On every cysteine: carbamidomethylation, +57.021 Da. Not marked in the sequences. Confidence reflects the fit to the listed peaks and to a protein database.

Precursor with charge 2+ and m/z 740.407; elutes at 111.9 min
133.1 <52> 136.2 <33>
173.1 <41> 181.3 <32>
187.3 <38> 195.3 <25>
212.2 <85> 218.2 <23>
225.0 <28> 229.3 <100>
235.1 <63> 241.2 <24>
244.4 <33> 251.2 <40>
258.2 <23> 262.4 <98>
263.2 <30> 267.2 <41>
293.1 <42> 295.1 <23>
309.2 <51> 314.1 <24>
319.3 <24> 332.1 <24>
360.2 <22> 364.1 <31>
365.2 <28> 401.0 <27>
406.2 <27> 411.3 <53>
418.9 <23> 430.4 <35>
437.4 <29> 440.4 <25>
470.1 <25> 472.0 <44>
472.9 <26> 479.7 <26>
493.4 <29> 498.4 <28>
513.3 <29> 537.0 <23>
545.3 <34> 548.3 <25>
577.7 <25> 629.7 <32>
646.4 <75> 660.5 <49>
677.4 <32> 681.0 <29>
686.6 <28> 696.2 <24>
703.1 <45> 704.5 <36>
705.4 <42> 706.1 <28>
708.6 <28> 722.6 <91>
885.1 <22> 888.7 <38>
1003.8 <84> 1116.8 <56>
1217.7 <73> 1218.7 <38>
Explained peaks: y2 at 262.4, y5 at 545.3, y6 at 646.4, y8 at 888.7, y9 at 1003.8, y10 at 1116.8, y11 at 1217.7, b3 at 364.1, a2 at 235.1, imm. Y at 136.2
Hits:
#1 VYTLDELTGLLSR | 0.99
Chemical formula: C66H110N16O22
Backbone bonds with an ion: 7 of 12
Precursor neutral mass: 1478.799 Da
Order not fixed by the main ion series: V1-Y2, E6-L7, G9-L11, S12-R13

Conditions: The digestion used trypsin. Fragmentation method: HCD. Expect fragment mass errors of up to 0.5 m/z.